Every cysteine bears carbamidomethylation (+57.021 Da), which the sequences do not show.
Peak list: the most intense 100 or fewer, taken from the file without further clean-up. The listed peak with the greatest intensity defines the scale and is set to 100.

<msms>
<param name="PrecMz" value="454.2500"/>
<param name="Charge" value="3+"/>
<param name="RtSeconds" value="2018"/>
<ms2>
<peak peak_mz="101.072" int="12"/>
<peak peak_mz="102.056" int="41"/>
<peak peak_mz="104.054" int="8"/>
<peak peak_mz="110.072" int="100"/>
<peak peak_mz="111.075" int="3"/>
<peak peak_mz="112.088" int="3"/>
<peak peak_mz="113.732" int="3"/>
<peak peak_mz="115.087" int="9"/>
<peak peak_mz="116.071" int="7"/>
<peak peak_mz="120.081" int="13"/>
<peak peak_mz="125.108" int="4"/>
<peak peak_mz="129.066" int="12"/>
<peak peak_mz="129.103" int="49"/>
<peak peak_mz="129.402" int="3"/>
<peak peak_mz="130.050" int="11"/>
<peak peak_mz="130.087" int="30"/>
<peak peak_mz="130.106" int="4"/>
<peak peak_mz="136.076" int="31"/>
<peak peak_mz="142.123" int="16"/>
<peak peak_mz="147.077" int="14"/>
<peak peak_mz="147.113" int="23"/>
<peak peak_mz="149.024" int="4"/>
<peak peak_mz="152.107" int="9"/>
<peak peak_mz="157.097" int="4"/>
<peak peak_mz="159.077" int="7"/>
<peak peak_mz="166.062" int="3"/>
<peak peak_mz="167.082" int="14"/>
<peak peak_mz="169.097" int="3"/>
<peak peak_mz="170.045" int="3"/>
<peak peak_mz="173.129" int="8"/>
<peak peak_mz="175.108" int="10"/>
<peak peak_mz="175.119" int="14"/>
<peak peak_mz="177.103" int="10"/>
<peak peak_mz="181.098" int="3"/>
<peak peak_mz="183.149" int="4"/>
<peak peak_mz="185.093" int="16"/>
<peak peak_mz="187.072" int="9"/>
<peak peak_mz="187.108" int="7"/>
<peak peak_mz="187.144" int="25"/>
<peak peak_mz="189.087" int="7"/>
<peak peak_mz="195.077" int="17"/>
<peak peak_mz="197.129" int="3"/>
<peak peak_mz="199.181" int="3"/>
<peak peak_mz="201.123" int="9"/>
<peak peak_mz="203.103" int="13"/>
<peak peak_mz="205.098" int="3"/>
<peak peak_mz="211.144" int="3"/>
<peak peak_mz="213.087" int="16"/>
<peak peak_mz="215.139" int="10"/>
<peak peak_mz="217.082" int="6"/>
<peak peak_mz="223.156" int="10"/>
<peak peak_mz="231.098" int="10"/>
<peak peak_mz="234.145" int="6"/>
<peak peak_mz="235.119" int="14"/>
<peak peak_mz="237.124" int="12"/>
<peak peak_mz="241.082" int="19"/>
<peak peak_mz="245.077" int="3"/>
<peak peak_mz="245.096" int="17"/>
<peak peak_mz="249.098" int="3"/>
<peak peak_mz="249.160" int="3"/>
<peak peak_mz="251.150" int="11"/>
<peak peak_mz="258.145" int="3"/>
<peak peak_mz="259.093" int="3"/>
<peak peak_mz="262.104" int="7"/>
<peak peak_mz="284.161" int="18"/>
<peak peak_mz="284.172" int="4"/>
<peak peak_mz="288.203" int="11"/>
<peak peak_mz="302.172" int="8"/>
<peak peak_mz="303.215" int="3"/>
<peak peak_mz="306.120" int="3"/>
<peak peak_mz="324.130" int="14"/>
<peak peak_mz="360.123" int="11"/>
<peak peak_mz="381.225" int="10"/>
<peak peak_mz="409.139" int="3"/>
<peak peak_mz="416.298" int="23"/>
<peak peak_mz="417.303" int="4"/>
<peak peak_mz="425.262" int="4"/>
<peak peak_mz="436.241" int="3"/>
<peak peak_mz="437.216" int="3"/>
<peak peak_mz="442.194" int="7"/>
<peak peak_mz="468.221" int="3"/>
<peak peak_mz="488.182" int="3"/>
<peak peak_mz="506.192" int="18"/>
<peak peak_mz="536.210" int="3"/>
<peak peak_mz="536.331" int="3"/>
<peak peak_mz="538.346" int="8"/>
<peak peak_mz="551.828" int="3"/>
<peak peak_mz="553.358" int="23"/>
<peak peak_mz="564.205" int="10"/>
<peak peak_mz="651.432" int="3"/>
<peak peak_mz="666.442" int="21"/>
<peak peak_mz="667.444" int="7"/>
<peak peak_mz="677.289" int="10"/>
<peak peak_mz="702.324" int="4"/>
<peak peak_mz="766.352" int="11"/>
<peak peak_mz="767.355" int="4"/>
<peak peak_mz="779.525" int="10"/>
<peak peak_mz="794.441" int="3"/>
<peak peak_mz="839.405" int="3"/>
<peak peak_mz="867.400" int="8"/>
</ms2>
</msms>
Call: EEGEHLIHLRK [secure, 99%]
Calculated mass: 1359.7259 Da
Cleavages seen: 7 of 10
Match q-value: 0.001
Observed mass: 1359.728 Da
Explained peaks:
110.072 → Imm-H
129.103 → y1-H2O
102.056 → a1
130.087 → y1-NH3
553.358 → y4
416.298 → y3
147.113 → y1
666.442 → y5
241.082 → b2-H2O
324.130 → int GEH
779.525 → y6
677.289 → b6-H2O
564.205 → b5-H2O
231.098 → a2
667.444 → y5 isotope
417.303 → y3 isotope
551.828 → y9 2+
306.120 → int GEH-H2O
303.215 → y2
111.075 → Imm-H isotope
437.216 → int GEHL
536.331 → y4-NH3
112.088 → Imm-R-NH3
259.093 → b2

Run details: Proteolytic enzyme: trypsin. The peptides were measured on Q Exactive.